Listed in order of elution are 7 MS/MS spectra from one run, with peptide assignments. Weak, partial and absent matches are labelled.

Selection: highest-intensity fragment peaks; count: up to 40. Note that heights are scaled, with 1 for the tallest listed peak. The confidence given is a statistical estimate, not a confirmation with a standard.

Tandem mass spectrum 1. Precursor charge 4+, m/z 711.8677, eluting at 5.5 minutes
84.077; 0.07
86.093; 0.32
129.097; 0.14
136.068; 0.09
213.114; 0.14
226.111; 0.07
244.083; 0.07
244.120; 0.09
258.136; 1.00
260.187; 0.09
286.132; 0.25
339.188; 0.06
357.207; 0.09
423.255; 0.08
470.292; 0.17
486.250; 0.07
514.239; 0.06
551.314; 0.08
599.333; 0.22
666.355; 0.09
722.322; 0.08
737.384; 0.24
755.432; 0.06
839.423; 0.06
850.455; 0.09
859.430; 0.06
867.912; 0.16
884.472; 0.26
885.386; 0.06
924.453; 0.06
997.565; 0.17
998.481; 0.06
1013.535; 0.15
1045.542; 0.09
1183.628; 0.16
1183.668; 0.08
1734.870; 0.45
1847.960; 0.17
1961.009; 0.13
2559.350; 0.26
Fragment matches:
423.255: y3
551.314: y4
666.355: y5
737.384: y6
850.455: y7
1013.535: y8
1183.628: y10
839.423: y14 2+
1734.870: y15
867.912: y15 2+
1847.960: y16
924.453: y16 2+
1961.009: y17
1045.542: y18 2+
2559.350: y22
755.432: b6
884.472: b7
997.565: b8
Assignment: [+57.0215]-DILDKIELIGNENHGLYLADQYIK
How sure: uncertain, 60%
Competing matches: DILDK[+57.0215]IELIGNENHGLYLADQYIK (outside chance, 5%)
The site of the modification is ambiguous.

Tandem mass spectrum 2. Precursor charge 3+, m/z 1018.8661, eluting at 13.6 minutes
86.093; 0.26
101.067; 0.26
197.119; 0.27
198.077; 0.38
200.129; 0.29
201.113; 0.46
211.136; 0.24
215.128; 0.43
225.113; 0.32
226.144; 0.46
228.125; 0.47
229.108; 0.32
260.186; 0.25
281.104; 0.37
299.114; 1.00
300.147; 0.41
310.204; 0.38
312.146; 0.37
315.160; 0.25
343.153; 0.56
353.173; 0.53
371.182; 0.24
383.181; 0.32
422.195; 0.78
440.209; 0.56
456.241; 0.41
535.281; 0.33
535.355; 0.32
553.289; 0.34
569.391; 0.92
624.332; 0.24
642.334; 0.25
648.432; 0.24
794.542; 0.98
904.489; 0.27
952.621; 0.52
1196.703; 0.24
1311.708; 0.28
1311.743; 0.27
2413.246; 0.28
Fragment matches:
569.391: y5
794.542: y7
642.334: b6
440.209: b4-H2O
553.289: b5-H2O
624.332: b6-H2O
Assignment: ELQSLALDINIFGDDVDEDGVPKPIVIK picked at isotope +2
How sure: uncertain, 45%
Competing matches: ELQSLALDIN[+0.9840]IFGDDVDEDGVPKPIVIK picked at isotope +1 (outside chance, 15%)
The 1 Da shift has two readings: isotope or deamidation.

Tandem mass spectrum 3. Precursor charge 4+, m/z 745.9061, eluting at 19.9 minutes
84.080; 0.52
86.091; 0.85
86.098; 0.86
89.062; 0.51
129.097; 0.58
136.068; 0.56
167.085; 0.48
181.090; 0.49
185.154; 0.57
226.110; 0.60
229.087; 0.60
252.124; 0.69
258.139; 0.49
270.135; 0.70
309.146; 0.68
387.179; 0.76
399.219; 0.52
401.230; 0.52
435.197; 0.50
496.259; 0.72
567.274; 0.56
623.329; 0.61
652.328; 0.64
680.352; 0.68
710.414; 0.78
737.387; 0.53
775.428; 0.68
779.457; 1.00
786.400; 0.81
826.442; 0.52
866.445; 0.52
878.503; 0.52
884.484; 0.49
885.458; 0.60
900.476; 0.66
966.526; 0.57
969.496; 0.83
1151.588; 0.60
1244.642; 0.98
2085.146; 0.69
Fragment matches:
775.428: y6
969.496: y7
786.400: y13 2+
2085.146: y18
710.414: b7
1151.588: y9-H2O
878.503: b9-H2O
966.526: b10-NH3
84.080: immonium K-NH3
86.098: immonium L/I
Assignment: IALQNAVSVSSLLLTTEATVH[+57.0215]EIKEEK
How sure: outside chance, 25%
Competing matches: IALQNAVSVSSLLLTTEATVHEIK[+57.0215]EEK (outside chance, 5%)
The site of the modification is ambiguous.

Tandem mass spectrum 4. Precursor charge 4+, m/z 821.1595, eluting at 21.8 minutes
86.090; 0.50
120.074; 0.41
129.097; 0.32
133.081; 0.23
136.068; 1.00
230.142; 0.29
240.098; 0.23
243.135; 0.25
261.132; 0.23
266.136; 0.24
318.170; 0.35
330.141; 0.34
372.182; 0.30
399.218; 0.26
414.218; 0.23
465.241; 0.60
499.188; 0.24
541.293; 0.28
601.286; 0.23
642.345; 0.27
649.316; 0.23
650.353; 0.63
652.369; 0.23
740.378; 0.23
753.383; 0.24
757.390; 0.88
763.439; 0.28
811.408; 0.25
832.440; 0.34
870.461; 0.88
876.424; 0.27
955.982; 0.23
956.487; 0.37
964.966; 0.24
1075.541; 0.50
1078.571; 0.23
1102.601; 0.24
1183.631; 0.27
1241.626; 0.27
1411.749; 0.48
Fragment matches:
465.241: y5
650.353: y6
763.439: y7
1078.571: y10
1241.626: y11
642.345: b6
757.390: b7
870.461: b8
1183.631: b11
1411.749: b13
Assignment: VRLGDTDLIAEVEHDYTIYGEELK[+57.0215]FGGGK
How sure: uncertain, 40%
Competing matches: none close

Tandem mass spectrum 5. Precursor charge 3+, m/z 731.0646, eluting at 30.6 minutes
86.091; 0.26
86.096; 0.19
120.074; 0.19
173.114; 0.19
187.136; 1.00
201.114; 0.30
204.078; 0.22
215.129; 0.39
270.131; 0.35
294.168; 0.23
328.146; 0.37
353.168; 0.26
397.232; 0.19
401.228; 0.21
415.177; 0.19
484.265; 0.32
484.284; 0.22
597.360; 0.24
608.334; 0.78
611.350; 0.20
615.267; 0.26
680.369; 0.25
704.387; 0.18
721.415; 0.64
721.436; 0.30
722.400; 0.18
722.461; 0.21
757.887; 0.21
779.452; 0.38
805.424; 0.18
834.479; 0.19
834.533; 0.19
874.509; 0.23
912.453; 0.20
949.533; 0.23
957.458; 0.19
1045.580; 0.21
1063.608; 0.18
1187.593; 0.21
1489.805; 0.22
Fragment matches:
608.334: y6
721.415: y7
949.533: y9
1489.805: y14
1045.580: y20 2+
704.387: y7-NH3
484.284: b5-H2O
597.360: b6-H2O
86.096: immonium L/I
Assignment: TLSSLLSPTEVNN[+0.9840]LLGVSAFK
How sure: uncertain, 55%
Competing matches: TLSSLLSPTEVNNLLGVSAFK picked at isotope +1 (outside chance, 15%)
The 1 Da shift has two readings: isotope or deamidation.

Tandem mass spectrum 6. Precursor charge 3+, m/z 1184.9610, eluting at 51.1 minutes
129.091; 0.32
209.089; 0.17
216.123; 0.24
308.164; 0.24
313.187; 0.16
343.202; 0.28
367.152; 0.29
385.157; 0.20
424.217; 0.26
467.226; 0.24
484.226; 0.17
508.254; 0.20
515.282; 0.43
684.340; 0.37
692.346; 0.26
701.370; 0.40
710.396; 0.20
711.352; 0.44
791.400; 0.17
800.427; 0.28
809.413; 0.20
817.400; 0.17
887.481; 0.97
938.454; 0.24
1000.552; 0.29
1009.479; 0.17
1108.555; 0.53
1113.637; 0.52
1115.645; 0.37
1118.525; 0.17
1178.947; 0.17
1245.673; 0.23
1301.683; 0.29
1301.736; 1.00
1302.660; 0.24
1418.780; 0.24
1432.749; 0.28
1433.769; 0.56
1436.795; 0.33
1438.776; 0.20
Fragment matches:
343.202: y3
701.370: y6
800.427: y7
887.481: y8
1000.552: y9
1113.637: y10
1301.683: y12
1432.749: y13
809.413: b8
938.454: b9
1009.479: b10
1108.555: b11
1436.795: b14
684.340: y6-NH3
692.346: b7-H2O
791.400: b8-H2O
1418.780: b14-H2O
1178.947: prec-NH3 3+
313.187: int PSK
Assignment: ESVSVAHVEAVSKLPSKEELMGMLLSVWTAPAR picked at isotope +1
How sure: probable, 90%
Competing matches: none close
Modified residues: none
Protein's organism: Helicobacter pylori
Stretches of unproven order: E1-V8, S12-L14, P15-L20, G22-M23, W28-A30, P31-R33

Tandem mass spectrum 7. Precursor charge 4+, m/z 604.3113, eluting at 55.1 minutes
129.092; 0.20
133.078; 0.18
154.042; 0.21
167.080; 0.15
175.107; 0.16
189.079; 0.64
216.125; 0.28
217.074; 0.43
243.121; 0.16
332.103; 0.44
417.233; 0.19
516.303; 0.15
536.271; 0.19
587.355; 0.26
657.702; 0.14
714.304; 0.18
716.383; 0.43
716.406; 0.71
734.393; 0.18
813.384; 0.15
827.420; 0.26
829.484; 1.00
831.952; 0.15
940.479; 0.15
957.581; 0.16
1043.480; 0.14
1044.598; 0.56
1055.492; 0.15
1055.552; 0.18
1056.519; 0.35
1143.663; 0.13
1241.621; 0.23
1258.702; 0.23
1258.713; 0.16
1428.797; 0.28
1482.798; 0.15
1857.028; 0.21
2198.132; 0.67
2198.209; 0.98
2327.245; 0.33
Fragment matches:
587.355: y5
716.383: y6
829.484: y7
957.581: y8
1044.598: y9
1143.663: y10
1258.702: y11
1428.797: y13
831.952: y15 2+
2198.209: y19
2327.245: y20
332.103: b3
1043.480: b9
Assignment: SEDIIH[+57.0215]SFGIDVSKIEAVIER
How sure: favoured, 70%
Competing matches: none close

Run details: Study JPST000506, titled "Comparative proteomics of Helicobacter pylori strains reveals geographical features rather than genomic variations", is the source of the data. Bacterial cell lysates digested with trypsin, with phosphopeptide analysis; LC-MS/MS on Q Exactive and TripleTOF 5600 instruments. Sample details: organism: Helicobacter pylori. Proteolysis was carried out with trypsin.